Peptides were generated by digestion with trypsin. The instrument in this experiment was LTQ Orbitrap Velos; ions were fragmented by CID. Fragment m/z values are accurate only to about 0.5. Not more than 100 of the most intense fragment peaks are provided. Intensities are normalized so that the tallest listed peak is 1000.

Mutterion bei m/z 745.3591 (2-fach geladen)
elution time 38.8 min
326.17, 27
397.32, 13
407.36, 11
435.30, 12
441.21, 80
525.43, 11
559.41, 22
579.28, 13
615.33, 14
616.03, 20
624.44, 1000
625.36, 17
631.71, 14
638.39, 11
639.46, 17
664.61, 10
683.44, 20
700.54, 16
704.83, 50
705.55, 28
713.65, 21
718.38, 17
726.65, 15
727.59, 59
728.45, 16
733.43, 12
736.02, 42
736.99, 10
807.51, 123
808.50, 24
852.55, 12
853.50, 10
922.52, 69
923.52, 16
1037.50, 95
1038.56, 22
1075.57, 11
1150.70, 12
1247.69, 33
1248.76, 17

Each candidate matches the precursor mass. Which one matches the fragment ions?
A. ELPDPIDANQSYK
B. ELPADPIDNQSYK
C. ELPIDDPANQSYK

Option: C; peptide: ELPIDDPANQSYK.

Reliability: 99%
Peak labels:
397.32	y3
807.51	y7
922.52	y8
1037.50	y9
1247.69	y11
624.44	y11 2+
683.44	b6
808.50	y7 13C
923.52	y8 13C
1038.56	y9 13C
1248.76	y11 13C